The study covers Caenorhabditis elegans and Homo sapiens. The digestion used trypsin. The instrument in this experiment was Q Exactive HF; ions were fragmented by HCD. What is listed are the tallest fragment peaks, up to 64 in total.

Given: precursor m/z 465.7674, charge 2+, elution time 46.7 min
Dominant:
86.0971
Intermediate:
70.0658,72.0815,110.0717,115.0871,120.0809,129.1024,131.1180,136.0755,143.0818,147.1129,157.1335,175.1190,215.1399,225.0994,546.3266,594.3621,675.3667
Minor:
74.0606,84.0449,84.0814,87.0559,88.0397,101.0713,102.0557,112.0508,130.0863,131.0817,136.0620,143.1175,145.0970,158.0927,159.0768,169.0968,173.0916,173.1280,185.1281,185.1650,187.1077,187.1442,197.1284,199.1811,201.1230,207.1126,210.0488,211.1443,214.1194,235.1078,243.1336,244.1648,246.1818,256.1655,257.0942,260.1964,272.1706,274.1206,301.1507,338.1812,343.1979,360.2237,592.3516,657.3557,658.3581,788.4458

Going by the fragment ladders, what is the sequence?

The precursor, m/z 465.7674 with charge state 2+, has neutral mass 929.520 Da.

For the y series, read from the C-terminus and start from water plus a proton (19.018):
y1 147.1129: +128.0951 = K
y2 246.1818: +99.0689 = V
y3 360.2237: +114.0419 = N
y5 546.3266: +186.1029 = a gap that fits S + V (order open)
y6 675.3667: +129.0401 = E
y7 788.4458: +113.0791 = L/I
Subtracting the last y ion from MH+: 142.08 = perhaps A + A

b series, N-terminal residue first, counted from a proton (1.007):
b2 143.0818: +142.0745 = perhaps A + A
b3 256.1655: +113.0837 = L/I

That gives [142.0745 Da]LE[186.1029 Da]NVK; these steps do not settle the rest. Mass does not tell L from I, so L stands for either.

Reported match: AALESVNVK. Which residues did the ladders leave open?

AA accounts for the 142.0745 gap (calc. 142.074).
SV accounts for the 186.1029 gap (calc. 186.100).
The whole peptide comes to 929.518 Da, against 929.520 measured.

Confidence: very high
Peak identities:
86.0971,imm L/I
147.1129,y1+
115.0871,a2+
675.3667,y6+
72.0815,imm V
129.1024,y1-H2O+
143.0818,b2+
546.3266,y5+
157.1335,internal AL-CO
215.1399,internal LE-CO
84.0814,imm K-NH3
130.0863,y1-NH3+
102.0557,imm E
360.2237,y3+
243.1336,internal LE
788.4458,y7+
84.0449,imm E-H2O
256.1655,b3+
185.1281,internal AL
187.1077,internal SV
301.1507,internal SVN
657.3557,y6-H2O+
343.1979,y3-NH3+
87.0559,imm N
214.1194,internal VN
169.0968,internal SV-H2O
246.1818,y2+